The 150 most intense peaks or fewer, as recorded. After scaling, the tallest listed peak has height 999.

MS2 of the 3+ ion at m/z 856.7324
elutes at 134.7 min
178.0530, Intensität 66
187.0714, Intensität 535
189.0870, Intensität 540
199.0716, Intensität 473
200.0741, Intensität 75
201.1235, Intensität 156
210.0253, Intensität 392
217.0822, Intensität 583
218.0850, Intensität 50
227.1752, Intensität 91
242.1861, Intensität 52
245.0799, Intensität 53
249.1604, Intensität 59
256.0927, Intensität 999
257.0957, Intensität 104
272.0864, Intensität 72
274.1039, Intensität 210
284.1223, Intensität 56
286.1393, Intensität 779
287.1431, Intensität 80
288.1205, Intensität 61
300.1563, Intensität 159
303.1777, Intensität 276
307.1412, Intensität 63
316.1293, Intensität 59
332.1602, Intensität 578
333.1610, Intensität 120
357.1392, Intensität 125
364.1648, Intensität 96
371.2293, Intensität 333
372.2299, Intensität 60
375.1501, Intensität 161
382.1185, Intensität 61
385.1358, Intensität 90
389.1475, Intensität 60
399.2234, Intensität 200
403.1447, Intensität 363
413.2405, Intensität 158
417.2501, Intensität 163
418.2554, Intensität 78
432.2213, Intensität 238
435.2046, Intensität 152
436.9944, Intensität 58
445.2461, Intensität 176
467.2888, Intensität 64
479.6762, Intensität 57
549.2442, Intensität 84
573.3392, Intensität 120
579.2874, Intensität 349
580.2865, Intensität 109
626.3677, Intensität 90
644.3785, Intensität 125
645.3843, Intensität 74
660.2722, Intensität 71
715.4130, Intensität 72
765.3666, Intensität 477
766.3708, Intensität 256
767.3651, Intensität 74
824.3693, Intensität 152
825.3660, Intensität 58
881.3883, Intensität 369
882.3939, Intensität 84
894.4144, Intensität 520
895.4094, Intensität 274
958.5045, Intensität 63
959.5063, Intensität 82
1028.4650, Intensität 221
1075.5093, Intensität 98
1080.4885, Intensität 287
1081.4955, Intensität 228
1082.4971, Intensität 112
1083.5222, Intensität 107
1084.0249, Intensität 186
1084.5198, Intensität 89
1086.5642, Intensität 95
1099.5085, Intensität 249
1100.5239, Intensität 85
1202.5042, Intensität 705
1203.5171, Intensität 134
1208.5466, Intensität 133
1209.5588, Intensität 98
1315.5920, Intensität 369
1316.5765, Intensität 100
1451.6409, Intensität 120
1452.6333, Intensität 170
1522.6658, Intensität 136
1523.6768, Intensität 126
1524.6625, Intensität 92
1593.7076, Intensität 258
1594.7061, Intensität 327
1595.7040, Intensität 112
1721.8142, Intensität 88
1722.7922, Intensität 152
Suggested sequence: DTGEPAYLKAANEQWEWFEQR
Confidence in the match: 99%
Other possibilities: none found
Mods: none | Elemental formula: C116H162N30O37 | Calculated mass: 2567.1717 Da | Error: +1.4 ppm | Intensity explained: 58% | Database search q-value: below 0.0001 | From protein: C2H2-type domain-containing protein (LtaPh_2903700, A0A640KKP7) | Location: 96-116 | Organism: Leishmania tarentolae | Residues whose order the peaks leave open: D1-T2, P5-L8, N12-E13, Q20-R21
Interpreted peaks:
187.0714  int GE
189.0870  a2
199.0716  b2-H2O
200.0741  b2-H2O isotope
217.0822  b2
218.0850  b2 isotope
242.1861  int LK
256.0927  b3-H2O
257.0957  b3-H2O isotope
274.1039  b3
284.1223  int GEP
288.1205  int TGE
303.1777  y2
316.1293  int WE
332.1602  int PAY
333.1610  int PAY isotope
375.1501  a4
385.1358  b4-H2O
403.1447  b4
432.2213  y3
445.2461  int PAYL
573.3392  int PAYLK
579.2874  y4
580.2865  y4 isotope
644.3785  int PAYLKA
645.3843  int PAYLKA isotope
765.3666  y5
766.3708  y5 isotope
894.4144  y6
1080.4885  y7
1081.4955  y7 isotope
1082.4971  y7 2nd isotope
1083.5222  y17 2+
1084.0249  y17 2+ isotope
1084.5198  y17 2+ 2nd isotope
1208.5466  y8
1209.5588  y8 isotope
1451.6409  y10
1452.6333  y10 isotope
1522.6658  y11
1523.6768  y11 isotope
1593.7076  y12
1594.7061  y12 isotope
1595.7040  y12 2nd isotope
1721.8142  y13

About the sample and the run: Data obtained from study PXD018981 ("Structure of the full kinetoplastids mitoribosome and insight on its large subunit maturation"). Species listed for the study: Leishmania tarentolae and Trypanosoma cruzi cruzi. Cleaved with trypsin. Data were collected on Q Exactive.